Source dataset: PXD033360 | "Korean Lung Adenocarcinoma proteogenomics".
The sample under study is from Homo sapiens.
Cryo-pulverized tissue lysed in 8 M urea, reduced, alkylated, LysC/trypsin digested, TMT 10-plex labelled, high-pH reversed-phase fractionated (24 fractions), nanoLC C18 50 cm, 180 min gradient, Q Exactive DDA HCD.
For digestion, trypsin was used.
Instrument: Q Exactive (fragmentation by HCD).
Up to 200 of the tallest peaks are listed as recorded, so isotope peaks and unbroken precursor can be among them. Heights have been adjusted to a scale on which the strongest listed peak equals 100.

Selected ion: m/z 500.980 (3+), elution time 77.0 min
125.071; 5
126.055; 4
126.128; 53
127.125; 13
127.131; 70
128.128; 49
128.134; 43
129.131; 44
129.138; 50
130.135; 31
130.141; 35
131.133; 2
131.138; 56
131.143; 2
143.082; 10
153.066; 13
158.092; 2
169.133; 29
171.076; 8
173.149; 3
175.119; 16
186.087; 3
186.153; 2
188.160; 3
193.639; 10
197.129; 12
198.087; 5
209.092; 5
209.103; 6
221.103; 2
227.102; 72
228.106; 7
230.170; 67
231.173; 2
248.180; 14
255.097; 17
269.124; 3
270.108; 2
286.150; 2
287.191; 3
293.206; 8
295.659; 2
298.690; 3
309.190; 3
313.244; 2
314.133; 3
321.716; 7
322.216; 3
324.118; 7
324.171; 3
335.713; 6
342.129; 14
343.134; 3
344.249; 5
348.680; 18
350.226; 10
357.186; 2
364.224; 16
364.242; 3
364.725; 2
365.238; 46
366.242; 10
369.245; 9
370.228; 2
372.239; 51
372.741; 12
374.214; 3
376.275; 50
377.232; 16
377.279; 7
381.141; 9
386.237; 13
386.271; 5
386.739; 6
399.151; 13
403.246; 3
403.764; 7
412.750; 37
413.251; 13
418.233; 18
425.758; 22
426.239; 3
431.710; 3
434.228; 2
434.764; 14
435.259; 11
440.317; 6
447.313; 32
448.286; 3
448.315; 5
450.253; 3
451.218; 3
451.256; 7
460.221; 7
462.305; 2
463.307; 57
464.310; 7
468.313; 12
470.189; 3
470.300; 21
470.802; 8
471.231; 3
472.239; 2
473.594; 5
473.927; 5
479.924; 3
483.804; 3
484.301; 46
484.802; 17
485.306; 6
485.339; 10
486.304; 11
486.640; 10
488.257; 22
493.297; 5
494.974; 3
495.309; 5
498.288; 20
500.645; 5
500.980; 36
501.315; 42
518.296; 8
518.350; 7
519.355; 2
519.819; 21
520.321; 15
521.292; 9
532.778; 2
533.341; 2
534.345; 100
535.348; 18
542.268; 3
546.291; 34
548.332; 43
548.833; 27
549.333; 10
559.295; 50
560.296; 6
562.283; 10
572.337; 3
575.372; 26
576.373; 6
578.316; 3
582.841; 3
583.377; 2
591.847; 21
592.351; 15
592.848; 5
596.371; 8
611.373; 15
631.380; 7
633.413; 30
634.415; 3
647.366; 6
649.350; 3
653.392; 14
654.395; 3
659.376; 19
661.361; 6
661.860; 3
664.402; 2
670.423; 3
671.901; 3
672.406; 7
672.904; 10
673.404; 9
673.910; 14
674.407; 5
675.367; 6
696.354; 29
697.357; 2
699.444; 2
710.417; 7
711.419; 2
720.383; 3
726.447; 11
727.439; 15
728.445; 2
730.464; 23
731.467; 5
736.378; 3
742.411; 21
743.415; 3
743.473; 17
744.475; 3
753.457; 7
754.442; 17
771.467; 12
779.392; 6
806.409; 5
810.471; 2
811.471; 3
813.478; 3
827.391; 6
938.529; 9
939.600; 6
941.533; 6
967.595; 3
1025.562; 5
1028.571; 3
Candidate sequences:
  [+229.1629]-RVQGTPVASK[+229.1629] - very strong
PTMs: a TMT 6/10/11-plex tag on the N-terminus and a TMT 6/10/11-plex tag on K10
Formula: C60[13C]8H119N17[15N]2O18
Matched intensity: 47%
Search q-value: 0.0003
Order not shown by the fragments: Q3-G4
Peak assignments:
126.13 tag reporter
127.13 tag reporter
127.13 tag reporter
128.13 tag reporter
128.13 tag reporter
129.13 tag reporter
129.14 tag reporter
130.14 tag reporter
130.14 tag reporter
131.13 tag reporter
131.14 tag reporter
131.14 tag reporter
193.64 b1^2
230.17 intact tag
231.17 intact tag 13C
298.69 b3-NH3^2
335.71 b4^2
376.28 y1
377.23 b5-H2O^2
377.28 y1 13C
386.24 b5^2
386.27 b1
386.74 b5^2 13C
425.76 b6-H2O^2
434.76 b6^2
463.31 y2
464.31 y2 13C
468.31 b2-NH3
484.30 b7^2
484.80 b7^2 13C
485.31 b7^2 13C2
485.34 b2
494.97 precursor-H2O^3
495.31 precursor-NH3^3
500.98 precursor^3
501.32 precursor^3 13C
519.82 b8^2
520.32 b8^2 13C
534.35 y3
535.35 y3 13C
596.37 b3-NH3
633.41 y4
634.42 y4 13C
653.39 b4-NH3
654.40 b4-NH3 13C
670.42 b4
730.46 y5
731.47 y5 13C
743.47 a5
744.48 a5 13C
753.46 b5-H2O
754.44 b5-NH3
771.47 b5
967.60 b7